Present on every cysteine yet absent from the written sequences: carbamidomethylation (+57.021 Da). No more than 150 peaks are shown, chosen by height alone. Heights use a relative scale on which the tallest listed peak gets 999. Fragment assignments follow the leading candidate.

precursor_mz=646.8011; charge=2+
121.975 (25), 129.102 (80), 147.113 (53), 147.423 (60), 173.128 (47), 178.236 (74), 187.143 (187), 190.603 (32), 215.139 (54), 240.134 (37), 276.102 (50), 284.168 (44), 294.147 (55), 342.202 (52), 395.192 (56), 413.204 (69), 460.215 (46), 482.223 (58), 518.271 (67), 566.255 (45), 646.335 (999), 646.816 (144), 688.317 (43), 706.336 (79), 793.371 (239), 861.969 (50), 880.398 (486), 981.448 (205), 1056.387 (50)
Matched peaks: 147.113 y_1+; 284.168 y_2+; 518.271 y_4+; 706.336 y_6+; 793.371 y_7+; 880.398 y_8+; 981.448 y_9+; 413.204 b_4+; 129.102 y_1-H2O+; 688.317 y_6-H2O+; 294.147 b_3-H2O+; 395.192 b_4-H2O+; 482.223 b_5-H2O+; 276.102 internal SGM
Likeliest peptide: (pyro)-QTVTSSGMFSHK
How sure: 99%
Modifications: cyclisation to pyroglutamate on the N-terminus; Formula: C55H85N15O19S; Precursor error: +0.7 ppm; Share of listed intensity explained: 45%; Bonds covered: 7 of 11; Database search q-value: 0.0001; Observed mass: 1291.588 Da; Residues the ladder does not order: Q1-V3, G7-M8, F9-S10

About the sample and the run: The study's record names Spodoptera frugiperda and Trichoplusia ni. Proteins were subjected to digestion with trypsin. The software merged each recognised isotope cluster into one peak at charge 1.